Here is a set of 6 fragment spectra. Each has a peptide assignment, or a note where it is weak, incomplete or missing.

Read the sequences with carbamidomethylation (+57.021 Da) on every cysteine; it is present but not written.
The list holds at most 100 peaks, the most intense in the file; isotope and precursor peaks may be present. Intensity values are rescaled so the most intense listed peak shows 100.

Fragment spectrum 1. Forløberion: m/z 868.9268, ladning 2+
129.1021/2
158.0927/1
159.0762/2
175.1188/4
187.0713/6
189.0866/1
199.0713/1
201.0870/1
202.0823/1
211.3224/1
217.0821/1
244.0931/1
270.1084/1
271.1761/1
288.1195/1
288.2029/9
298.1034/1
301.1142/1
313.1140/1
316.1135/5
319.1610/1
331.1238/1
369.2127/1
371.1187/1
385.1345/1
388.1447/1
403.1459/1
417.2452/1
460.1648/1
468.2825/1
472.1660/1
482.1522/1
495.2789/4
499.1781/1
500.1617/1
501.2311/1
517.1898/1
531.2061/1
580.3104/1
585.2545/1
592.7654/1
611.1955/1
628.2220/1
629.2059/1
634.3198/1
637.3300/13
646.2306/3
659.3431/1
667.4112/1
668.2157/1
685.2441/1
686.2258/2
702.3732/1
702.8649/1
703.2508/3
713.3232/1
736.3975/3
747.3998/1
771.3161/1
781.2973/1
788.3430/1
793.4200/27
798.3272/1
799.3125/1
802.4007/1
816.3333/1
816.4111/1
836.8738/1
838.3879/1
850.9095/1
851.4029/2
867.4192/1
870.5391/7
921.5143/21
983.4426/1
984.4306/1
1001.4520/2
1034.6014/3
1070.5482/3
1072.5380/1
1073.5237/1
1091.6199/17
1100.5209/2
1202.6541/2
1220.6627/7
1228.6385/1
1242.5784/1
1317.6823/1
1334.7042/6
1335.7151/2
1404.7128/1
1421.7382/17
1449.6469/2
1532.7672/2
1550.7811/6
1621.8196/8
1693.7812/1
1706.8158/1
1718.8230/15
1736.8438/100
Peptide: DAESNEGIKGVGYELR
Confidence: 99%
Close rivals: none
Molecular formula: C73H117N21O28
Share of listed intensity explained: 85%
Source protein: Putative S-layer domain protein (NCAV_1577, A0A2K5ASX3)
Residues the ladder does not order: none
Annotated peaks:
* 175.1188 = y1
* 288.2029 = y2
* 417.2452 = y3
* 580.3104 = y4
* 637.3300 = y5
* 736.3975 = y6
* 793.4200 = y7
* 921.5143 = y8
* 1034.6014 = y9
* 1091.6199 = y10
* 1220.6627 = y11
* 1334.7042 = y12
* 1421.7382 = y13
* 1550.7811 = y14
* 1621.8196 = y15
* 187.0713 = b2
* 316.1135 = b3
* 403.1459 = b4
* 517.1898 = b5
* 646.2306 = b6
* 703.2508 = b7
* 816.3333 = b8
* 1001.4520 = b10
* 501.2311 = b10^2+
* 1100.5209 = b11
* 1449.6469 = b14
* 158.0927 = y1-NH3
* 271.1761 = y2-NH3
* 1202.6541 = y11-H2O
* 1317.6823 = y12-NH3
* 659.3431 = y12-NH3^2+
* 1404.7128 = y13-NH3
* 702.3732 = y13-H2O^2+
* 702.8649 = y13-NH3^2+
* 1532.7672 = y14-H2O
* 802.4007 = y15-H2O^2+
* 298.1034 = b3-H2O
* 385.1345 = b4-H2O
* 499.1781 = b5-H2O
* 500.1617 = b5-NH3
* 628.2220 = b6-H2O
* 629.2059 = b6-NH3
* 685.2441 = b7-H2O
* 686.2258 = b7-NH3
* 798.3272 = b8-H2O
* 799.3125 = b8-NH3
* 983.4426 = b10-H2O
* 984.4306 = b10-NH3
* 159.0762 = a2
* 288.1195 = a3
* 788.3430 = a8
* 1736.8438 = precursor
* 189.0866 = internal-ES-CO
* 199.0713 = internal-ES-H2O
* 201.0870 = internal-AE
* 202.0823 = internal-SN
* 217.0821 = internal-ES
* 244.0931 = internal-NE
* 301.1142 = internal-NEG
* 313.1140 = internal-ESN-H2O
* 331.1238 = internal-ESN
* 388.1447 = internal-SNEG
* 460.1648 = internal-ESNE
* 1335.7151 = y12 isotope

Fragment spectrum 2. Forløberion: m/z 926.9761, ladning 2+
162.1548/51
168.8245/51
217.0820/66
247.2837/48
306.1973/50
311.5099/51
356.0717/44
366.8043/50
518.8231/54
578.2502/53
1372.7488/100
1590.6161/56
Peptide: SEYTPFNTVGIILQDR
Confidence: 60%
Close rivals: none
Annotated peaks:
* 1372.7488 = y12
* 217.0820 = b2
* 578.2502 = b5

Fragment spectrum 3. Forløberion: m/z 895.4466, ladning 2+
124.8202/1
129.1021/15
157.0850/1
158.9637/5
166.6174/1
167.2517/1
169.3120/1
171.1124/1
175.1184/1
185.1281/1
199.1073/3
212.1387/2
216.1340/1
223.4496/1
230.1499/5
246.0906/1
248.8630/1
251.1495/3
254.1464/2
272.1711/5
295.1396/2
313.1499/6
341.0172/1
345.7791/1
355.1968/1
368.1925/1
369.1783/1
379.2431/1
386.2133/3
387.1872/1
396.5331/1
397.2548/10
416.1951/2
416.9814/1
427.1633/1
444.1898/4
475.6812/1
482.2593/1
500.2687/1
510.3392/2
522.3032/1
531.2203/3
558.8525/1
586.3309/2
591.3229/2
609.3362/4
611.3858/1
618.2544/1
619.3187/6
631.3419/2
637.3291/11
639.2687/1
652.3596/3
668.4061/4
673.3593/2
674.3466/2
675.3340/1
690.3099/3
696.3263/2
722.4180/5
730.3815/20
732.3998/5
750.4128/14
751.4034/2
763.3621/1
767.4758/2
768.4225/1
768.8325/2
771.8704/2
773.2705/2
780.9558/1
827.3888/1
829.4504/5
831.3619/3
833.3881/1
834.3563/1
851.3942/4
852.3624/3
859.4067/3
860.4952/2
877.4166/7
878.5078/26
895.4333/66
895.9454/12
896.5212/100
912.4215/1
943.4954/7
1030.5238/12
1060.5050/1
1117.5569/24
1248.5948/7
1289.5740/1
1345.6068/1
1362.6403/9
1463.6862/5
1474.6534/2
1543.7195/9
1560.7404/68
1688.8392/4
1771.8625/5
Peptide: TKPTNMSSNVGSSINPR
Confidence: 99%
Close rivals: none
Molecular formula: C72H124N24O27S
Share of listed intensity explained: 37%
Source protein: Putative adhesin (NCAV_1344, A0A2K5AS86)
Residues the ladder does not order: S13-I14
Annotated peaks:
* 175.1184 = y1
* 272.1711 = y2
* 386.2133 = y3
* 586.3309 = y5
* 673.3593 = y6
* 730.3815 = y7
* 829.4504 = y8
* 943.4954 = y9
* 1030.5238 = y10
* 1117.5569 = y11
* 1248.5948 = y12
* 1362.6403 = y13
* 1463.6862 = y14
* 1560.7404 = y15
* 1688.8392 = y16
* 230.1499 = b2
* 1060.5050 = b10
* 1345.6068 = y13-NH3
* 1543.7195 = y15-NH3
* 771.8704 = y15-H2O^2+
* 212.1387 = b2-H2O
* 171.1124 = internal-PT-CO
* 199.1073 = internal-PT
* 246.0906 = internal-NM
* 295.1396 = internal-PTN-H2O
* 313.1499 = internal-PTN
* 444.1898 = internal-PTNM
* 531.2203 = internal-PTNMS
* 618.2544 = internal-PTNMSS

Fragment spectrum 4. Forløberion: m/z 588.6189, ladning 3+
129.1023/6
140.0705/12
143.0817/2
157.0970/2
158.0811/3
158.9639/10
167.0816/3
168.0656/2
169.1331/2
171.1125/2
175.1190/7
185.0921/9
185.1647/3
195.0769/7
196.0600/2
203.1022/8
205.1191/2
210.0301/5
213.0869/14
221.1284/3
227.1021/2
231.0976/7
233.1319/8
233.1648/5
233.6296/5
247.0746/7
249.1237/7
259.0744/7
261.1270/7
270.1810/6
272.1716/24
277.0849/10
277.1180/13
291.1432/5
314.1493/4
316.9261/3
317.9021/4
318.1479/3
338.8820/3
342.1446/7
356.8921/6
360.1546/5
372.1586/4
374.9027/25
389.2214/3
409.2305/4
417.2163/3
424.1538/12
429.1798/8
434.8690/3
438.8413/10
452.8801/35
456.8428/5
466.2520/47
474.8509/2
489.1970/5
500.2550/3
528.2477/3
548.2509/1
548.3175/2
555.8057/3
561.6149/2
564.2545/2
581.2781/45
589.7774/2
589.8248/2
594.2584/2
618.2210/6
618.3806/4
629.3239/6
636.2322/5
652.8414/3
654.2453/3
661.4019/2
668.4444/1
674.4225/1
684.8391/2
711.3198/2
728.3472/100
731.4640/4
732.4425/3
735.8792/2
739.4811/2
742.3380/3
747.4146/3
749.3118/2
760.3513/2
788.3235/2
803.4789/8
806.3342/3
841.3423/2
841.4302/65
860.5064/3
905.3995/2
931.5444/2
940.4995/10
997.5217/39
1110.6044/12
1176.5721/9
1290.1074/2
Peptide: ETFEM[+15.9949]LGVIFDGHPR
Confidence: 99%
Close rivals: none
Molecular formula: C79H118N20O24S
Share of listed intensity explained: 65%
Source protein: NADH dehydrogenase (NCAV_0266, A0A2K5AP93)
Residues the ladder does not order: E1-T2, F3-E4
Annotated peaks:
* 175.1190 = y1
* 272.1716 = y2
* 409.2305 = y3
* 205.1191 = y3^2+
* 466.2520 = y4
* 233.6296 = y4^2+
* 581.2781 = y5
* 291.1432 = y5^2+
* 728.3472 = y6
* 841.4302 = y7
* 940.4995 = y8
* 997.5217 = y9
* 1110.6044 = y10
* 555.8057 = y10^2+
* 629.3239 = y11^2+
* 231.0976 = b2
* 654.2453 = b5
* 564.2545 = y5-NH3
* 711.3198 = y6-NH3
* 684.8391 = y12-H2O^2+
* 213.0869 = b2-H2O
* 360.1546 = b3-H2O
* 489.1970 = b4-H2O
* 636.2322 = b5-H2O
* 749.3118 = b6-H2O
* 760.3513 = b7-CH4SO
* 806.3342 = b7-H2O
* 905.3995 = b8-H2O
* 203.1022 = a2
* 129.1023 = internal-GV-CO
* 157.0970 = internal-GV
* 171.1125 = internal-LG
* 221.1284 = internal-TF-CO
* 233.1319 = internal-M[+15.9949]L-CO
* 249.1237 = internal-TF
* 259.0744 = internal-EM[+15.9949]-H2O
* 261.1270 = internal-M[+15.9949]L
* 270.1810 = internal-LGV
* 277.0849 = internal-EM[+15.9949]
* 277.1180 = internal-FE
* 318.1479 = internal-M[+15.9949]LG
* 417.2163 = internal-M[+15.9949]LGV
* 424.1538 = internal-FEM[+15.9949]

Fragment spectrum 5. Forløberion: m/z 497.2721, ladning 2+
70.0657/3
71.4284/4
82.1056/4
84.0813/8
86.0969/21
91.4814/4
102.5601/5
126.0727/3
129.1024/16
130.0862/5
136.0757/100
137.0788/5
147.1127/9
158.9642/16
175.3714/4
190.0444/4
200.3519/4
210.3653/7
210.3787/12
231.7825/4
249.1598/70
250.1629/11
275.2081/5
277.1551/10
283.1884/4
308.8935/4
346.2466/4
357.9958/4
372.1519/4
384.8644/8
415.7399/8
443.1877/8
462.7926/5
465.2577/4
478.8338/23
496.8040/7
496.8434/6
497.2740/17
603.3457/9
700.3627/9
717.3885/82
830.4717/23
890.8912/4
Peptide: YLNEQAKK
Confidence: 99%
Close rivals: none
Molecular formula: C44H72N12O14
Share of listed intensity explained: 75%
Source protein: Putative cytochrome b/b6 (petB, A0A2K5AP22)
Residues the ladder does not order: E4-Q5
Annotated peaks:
* 147.1127 = y1
* 275.2081 = y2
* 346.2466 = y3
* 603.3457 = y5
* 717.3885 = y6
* 830.4717 = y7
* 415.7399 = y7^2+
* 277.1551 = b2
* 129.1024 = y1-H2O
* 130.0862 = y1-NH3
* 700.3627 = y6-NH3
* 249.1598 = a2
* 497.2740 = precursor^2+
* 372.1519 = internal-NEQ
* 443.1877 = internal-NEQA
* 84.0813 = immonium K-NH3
* 86.0969 = immonium L/I
* 136.0757 = immonium Y
* 137.0788 = immonium Y isotope
* 250.1629 = a2 isotope

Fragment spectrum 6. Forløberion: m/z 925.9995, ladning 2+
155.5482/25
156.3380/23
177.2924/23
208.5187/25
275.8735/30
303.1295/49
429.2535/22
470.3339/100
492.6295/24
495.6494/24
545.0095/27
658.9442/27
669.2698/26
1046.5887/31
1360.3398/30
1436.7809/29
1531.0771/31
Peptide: SSAGIEFIAVNYEPIIK
Confidence: 60%
Close rivals: none
Annotated peaks:
* 470.3339 = y4
* 1046.5887 = y9
* 303.1295 = b4

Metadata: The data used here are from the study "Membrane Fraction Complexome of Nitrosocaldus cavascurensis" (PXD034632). The sample under study is from Candidatus Nitrosocaldus cavascurensis. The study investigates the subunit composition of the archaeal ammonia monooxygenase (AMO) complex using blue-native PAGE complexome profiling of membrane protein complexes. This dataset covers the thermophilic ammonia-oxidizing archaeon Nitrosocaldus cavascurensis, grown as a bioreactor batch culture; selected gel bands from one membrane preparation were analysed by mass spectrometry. Digested with trypsin. The instrument was Q Exactive HF. Where isotope peaks gave a fragment's charge, it was converted to its singly charged m/z.